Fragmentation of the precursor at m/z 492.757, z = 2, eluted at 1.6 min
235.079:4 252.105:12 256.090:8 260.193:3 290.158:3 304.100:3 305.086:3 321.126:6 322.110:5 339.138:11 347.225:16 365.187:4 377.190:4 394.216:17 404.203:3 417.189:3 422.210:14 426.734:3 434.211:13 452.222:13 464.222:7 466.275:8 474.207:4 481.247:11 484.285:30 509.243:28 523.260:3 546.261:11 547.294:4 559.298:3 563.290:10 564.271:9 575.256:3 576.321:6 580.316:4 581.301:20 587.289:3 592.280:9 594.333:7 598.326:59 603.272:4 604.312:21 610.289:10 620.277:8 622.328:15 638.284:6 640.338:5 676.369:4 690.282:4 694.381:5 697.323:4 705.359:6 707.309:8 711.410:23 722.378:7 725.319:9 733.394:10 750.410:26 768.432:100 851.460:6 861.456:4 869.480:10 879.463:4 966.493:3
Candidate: DTGINHSLK
Confidence: high
Modified residues: none | Calculated monoisotopic mass: 983.5036 Da | Matched intensity: 58% | Cleavages seen: 7 of 8 | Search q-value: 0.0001 | Measured neutral mass: 983.499 Da
Matched peaks: 252.105 internal-NH; 256.090 b3-H2O; 260.193 y2; 321.126 internal-NHS-H2O; 339.138 internal-NHS; 347.225 y3; 422.210 internal-GINH; 426.734 y8-NH3++; 452.222 internal-INHS; 466.275 y4-H2O; 484.285 y4; 580.316 y5-H2O; 581.301 y5-NH3; 598.326 y5; 610.289 a6; 620.277 b6-H2O; 638.284 b6; 694.381 y6-NH3; 697.323 a7; 707.309 b7-H2O; 711.410 y6; 725.319 b7; 768.432 y7; 851.460 y8-H2O; 869.480 y8

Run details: Protease: trypsin. For these measurements the instrument was timsTOF Pro.